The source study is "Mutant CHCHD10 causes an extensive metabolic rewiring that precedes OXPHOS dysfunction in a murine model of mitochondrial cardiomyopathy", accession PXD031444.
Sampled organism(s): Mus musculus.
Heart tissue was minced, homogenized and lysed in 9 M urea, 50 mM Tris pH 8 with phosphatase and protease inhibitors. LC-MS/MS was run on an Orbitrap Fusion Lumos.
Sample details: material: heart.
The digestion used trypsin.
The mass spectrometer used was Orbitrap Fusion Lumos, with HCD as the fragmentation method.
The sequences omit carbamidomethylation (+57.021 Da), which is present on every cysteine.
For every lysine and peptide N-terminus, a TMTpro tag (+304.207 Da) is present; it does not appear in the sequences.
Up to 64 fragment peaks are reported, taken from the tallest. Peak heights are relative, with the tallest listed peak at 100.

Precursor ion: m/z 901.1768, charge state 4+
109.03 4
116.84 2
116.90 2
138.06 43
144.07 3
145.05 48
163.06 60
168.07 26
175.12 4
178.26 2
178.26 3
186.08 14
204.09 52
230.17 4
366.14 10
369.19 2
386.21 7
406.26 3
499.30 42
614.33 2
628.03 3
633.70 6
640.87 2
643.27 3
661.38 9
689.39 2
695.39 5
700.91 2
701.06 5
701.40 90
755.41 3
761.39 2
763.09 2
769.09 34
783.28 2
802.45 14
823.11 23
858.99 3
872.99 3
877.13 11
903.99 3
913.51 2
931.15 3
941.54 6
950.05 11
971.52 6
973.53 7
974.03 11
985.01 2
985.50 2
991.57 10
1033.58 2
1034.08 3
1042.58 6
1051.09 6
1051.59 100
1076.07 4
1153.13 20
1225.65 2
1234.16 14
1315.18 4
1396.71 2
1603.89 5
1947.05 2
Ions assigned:
138.06,ox HexNAc fragment
144.07,ox HexNAc fragment
168.07,ox HexNAc-2H2O
175.12,y1
186.08,ox HexNAc-H2O
204.09,ox HexNAc
366.14,ox HexHexNAc
369.19,y3-NH3
386.21,y3
406.26,b1
499.30,y4
614.33,y5
633.70,Y0+++
640.87,y8++
700.91,b7++
701.40,Y1+++
761.39,y6
769.09,Y2+++
823.11,Y3+++
877.13,Y4+++
931.15,Y5+++
950.05,Y0++
1051.59,Y1++
1153.13,Y2++
1234.16,Y3++
1315.18,Y4++
Best hit: TN(+1702.58)VSKFDLPNR (prob. 0.90)
Modified residues: an N-glycan of composition HexNAc2Hex8 on N2
Chemical formula: C136[13C]14H247N21[15N]4O74
Error: +2.7 ppm
Explained intensity: 67%
Backbone bonds with an ion: 7 of 10
Protein's organism: Mus musculus
Observed mass: 3600.678 Da